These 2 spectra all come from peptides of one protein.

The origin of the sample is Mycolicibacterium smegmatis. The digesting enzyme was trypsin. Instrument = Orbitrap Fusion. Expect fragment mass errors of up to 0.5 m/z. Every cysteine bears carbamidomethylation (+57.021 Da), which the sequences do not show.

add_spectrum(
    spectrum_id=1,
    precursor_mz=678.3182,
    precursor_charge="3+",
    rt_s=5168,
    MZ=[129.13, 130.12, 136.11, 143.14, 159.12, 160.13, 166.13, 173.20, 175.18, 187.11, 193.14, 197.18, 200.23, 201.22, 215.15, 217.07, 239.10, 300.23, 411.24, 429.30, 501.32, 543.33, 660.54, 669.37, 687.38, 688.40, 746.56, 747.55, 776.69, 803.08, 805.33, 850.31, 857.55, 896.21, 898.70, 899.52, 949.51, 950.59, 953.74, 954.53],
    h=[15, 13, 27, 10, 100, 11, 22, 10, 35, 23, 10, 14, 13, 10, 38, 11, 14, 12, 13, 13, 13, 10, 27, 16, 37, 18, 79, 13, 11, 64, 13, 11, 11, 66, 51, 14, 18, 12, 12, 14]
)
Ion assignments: 175.18 (y1+); 501.32 (y3+); 687.38 (y5+); 949.51 (y7+); 660.54 (y10++); 746.56 (y12++); 803.08 (y13++); 896.21 (y14++); 429.30 (b3+); 300.23 (b5++); 669.37 (y5-H2O+); 411.24 (b3-H2O+); 215.15 (a2+); 136.11 (imm. Y); 159.12 (imm. W); 688.40 (y5+ M+1); 950.59 (y7+ M+1)
Rank 1: ELWLGDRVDFDGEYYR (almost certain, 99%)

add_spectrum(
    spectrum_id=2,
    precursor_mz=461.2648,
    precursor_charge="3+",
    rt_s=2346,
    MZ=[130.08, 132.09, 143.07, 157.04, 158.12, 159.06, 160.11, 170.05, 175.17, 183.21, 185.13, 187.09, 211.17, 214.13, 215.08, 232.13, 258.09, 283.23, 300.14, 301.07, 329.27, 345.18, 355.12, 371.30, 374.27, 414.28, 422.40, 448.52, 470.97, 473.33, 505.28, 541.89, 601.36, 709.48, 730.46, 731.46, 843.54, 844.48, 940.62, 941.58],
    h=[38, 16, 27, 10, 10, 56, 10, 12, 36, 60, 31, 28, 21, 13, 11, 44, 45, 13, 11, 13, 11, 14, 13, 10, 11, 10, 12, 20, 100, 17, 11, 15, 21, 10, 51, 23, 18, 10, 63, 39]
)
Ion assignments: 175.17 (y1+); 374.27 (y3+); 473.33 (y4+); 601.36 (y5+); 730.46 (y6+); 843.54 (y7+); 422.40 (y7++); 940.62 (y8+); 470.97 (y8++); 143.07 (b2+); 258.09 (b3+); 329.27 (b4+); 157.04 (y1-H2O+); 158.12 (y1-NH3+); 414.28 (a5+ or y11+++); 731.46 (y6+ M+1); 844.48 (y7+ M+1); 941.58 (y8+ M+1)
Rank 1: AADALPIEQVAKR (almost certain, 99%)

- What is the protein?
  F420-dependent glucose-6-phosphate dehydrogenase (fgd, A0QQJ4).

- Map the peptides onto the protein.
  ELWLGDRVDFDGEYYR (141-156), AADALPIEQVAKR (271-283).

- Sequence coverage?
  29 of 336 amino acid residues (9%).